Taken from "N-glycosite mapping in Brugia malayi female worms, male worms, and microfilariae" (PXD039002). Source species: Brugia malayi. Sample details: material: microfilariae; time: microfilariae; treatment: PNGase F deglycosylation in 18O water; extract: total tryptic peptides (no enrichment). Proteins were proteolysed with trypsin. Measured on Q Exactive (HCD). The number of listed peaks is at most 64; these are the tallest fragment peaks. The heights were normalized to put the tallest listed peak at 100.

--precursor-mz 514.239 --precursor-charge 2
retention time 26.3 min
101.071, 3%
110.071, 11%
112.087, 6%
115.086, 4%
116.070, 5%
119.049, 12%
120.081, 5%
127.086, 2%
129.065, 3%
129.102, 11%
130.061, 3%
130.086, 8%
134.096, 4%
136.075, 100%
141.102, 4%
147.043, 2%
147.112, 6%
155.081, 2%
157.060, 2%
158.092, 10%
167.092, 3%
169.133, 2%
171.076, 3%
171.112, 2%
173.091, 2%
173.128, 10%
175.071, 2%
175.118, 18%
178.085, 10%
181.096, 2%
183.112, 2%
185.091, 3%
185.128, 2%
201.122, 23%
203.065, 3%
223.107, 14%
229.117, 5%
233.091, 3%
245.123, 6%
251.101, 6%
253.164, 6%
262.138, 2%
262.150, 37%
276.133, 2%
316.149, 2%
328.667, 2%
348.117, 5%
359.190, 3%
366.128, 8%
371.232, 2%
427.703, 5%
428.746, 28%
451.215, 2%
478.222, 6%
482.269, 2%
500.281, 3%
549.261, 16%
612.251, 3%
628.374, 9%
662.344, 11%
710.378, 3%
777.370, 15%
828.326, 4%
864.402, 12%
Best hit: YSDLATDSR
Confidence: very strong, 99%
Share of listed intensity explained: 61%
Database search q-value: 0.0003
Neutral mass: 1026.463 Da
Ion assignments:
112.09: R-NH3 immonium
136.08: Y immonium
155.08: int. AT-H2O
158.09: y1-NH3+
173.09: int. AT
175.07: int. SD-CO
175.12: y1+
185.13: int. LA
201.12: int. DL-CO
203.07: int. SD
223.11: a2+
229.12: int. DL
233.09: b2-H2O+
245.12: y2-NH3+
251.10: b2+
262.15: y2+
316.15: int. SDL
348.12: b3-H2O+
366.13: b3+
478.22: y4+
549.26: y5+
662.34: y6+
777.37: y7+
864.40: y8+